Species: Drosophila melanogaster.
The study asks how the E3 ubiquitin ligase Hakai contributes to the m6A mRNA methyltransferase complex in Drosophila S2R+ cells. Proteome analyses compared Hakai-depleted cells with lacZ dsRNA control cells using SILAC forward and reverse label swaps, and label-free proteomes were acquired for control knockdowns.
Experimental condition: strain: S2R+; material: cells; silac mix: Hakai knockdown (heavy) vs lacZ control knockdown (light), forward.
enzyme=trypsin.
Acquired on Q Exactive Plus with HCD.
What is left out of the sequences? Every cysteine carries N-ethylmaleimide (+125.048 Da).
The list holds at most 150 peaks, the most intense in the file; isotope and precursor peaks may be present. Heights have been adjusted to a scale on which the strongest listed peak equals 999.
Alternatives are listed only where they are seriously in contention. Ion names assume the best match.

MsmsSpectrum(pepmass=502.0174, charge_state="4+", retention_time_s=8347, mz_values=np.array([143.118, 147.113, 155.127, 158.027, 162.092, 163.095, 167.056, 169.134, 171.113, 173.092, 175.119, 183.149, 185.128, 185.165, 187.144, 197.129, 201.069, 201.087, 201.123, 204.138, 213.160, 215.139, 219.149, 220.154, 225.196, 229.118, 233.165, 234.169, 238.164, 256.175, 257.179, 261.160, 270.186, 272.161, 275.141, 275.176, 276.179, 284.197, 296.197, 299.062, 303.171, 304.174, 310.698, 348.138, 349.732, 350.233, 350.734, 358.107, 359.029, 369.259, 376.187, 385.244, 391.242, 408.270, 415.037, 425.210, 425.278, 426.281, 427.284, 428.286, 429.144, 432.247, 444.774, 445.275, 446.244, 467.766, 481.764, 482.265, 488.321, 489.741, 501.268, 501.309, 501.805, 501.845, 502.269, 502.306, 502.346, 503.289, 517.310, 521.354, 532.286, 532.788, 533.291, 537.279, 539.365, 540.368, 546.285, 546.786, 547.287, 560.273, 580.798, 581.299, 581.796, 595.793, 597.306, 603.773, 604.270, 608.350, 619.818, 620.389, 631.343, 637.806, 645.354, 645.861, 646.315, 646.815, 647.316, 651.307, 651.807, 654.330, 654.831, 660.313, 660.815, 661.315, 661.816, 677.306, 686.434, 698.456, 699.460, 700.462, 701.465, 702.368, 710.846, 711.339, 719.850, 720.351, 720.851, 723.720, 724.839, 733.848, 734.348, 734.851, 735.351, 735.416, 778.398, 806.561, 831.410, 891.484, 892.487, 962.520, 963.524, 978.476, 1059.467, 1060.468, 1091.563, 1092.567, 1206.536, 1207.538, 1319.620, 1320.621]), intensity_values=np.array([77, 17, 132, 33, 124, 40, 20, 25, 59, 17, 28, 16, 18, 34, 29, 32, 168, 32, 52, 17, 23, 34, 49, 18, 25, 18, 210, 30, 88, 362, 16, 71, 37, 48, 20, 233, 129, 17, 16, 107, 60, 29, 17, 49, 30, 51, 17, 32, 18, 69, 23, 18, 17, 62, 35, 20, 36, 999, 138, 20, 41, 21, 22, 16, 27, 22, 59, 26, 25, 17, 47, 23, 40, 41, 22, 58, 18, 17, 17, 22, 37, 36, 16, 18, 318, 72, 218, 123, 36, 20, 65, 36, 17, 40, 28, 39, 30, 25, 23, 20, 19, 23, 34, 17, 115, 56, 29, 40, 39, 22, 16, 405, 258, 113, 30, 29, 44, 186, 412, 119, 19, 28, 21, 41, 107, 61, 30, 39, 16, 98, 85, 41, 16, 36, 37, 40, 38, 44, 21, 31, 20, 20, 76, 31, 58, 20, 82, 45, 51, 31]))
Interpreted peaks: LG-CO internal 143.118; y1 155.127; LG internal 171.113; AE-CO internal 173.092; LA internal 185.128; LT-CO internal 187.144; LT-H2O internal 197.129; AE internal 201.087; LT internal 215.139; a2 233.165; a2 M+1 234.169; y2-H2O 238.164; y2 256.175; y2 M+1 257.179; b2 261.160; y5 2+ 270.186; GLT internal 272.161; LGL internal 284.197; EC internal 358.107; y3 369.259; b3 376.187; LGLT internal 385.244; y4-H2O 408.270; y4 426.281; y4 M+1 427.284; y4 M+2 428.286; AEC internal 429.144; b7 2+ 446.244; b8 2+ 481.764; b8 2+ M+1 482.265; y5-H2O 521.354; b9-H2O 2+ 537.279; y5 539.365; y5 M+1 540.368; b9 2+ 546.285; b9 2+ M+1 546.786; b9 2+ M+2 547.287; b5-H2O 631.343; b10-H2O 2+ 651.307; b10-H2O 2+ M+1 651.807; b10 2+ 660.313; b10 2+ M+1 660.815; b10 2+ M+2 661.315; b10 2+ M+3 661.816; y6 686.434; b11-H2O 2+ 724.839; b11 2+ 733.848; b11 2+ M+1 734.348; b11 2+ M+2 734.851; b11 2+ M+3 735.351; b6 778.398; b7 891.484; b7 M+1 892.487; b8 962.520; b8 M+1 963.524; b9 1091.563; b9 M+1 1092.567; b10 1319.620; b10 M+1 1320.621
Rank 1: LFDK(+8.01)HELAECFLGLTK(+8.01), probability 99%
Monoisotopic mass: 2004.0361 Da | Mass error: +2.2 ppm | Matched intensity: 55% | Bond coverage: 12 of 15 | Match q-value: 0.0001 | Precursor neutral mass: 2004.040 Da | Residues the ladder does not order: L1-F2, K4-E6